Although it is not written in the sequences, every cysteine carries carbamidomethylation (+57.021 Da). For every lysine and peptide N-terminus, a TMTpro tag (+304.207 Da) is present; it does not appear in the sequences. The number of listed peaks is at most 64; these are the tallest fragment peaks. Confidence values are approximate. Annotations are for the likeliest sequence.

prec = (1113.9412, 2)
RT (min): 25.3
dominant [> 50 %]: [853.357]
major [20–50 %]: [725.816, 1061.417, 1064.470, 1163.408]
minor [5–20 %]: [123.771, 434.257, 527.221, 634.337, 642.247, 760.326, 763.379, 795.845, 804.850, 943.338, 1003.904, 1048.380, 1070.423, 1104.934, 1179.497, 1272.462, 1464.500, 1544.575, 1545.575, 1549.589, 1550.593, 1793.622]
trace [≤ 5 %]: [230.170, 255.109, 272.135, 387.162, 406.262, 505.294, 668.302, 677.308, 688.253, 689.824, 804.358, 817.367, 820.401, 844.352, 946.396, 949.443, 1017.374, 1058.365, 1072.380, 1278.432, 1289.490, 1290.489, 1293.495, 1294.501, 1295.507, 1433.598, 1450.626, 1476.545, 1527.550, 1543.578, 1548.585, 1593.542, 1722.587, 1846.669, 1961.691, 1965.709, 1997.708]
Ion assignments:
int DR: 272.135
int DDR: 387.162
a1: 406.262
b1: 434.257
b2: 505.294
b3: 634.337
b9²⁺: 668.302
b10²⁺: 725.816
b11-H2O²⁺: 760.326
b4: 763.379
b12-H2O²⁺: 795.845
b12²⁺: 804.850
b5: 820.401
b13-H2O²⁺: 844.352
b13²⁺: 853.357
b15²⁺: 946.396
b6: 949.443
b16²⁺: 1003.904
y10: 1048.380
b17²⁺: 1061.417
b7: 1064.470
prec-H2O²⁺: 1104.934
y11: 1163.408
b8: 1179.497
y12: 1278.432
b10-NH3: 1433.598
b10: 1450.626
y14: 1464.500
y15: 1593.542
y16: 1722.587
y17: 1793.622
Candidates:
#1 EAEEGEDDRDSAN(-17.03)GEDDS: likely
Precursor neutral mass: 2225.868 Da

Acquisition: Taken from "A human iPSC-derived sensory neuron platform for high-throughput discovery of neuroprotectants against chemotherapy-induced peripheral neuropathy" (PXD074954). The biological source of the sample is Homo sapiens. The study builds a human iPSC-derived sensory neuron model of paclitaxel-induced axon degeneration and screens kinase inhibitors for neuroprotection, identifying STE20 kinases (MAP4K4, MINK1, TNIK) as targets. This dataset holds the 24 high-pH reversed-phase fractions of one TMTpro 18plex phosphoproteome multiplex, in which the compared conditions are mixed within each run. Sample details: run type: fraction series; extract: Fe-NTA phosphopeptide enrichment; fraction: 13. Enzymatic digestion was performed using trypsin. Peptides were fragmented with HCD and the spectra were recorded on Orbitrap Ascend.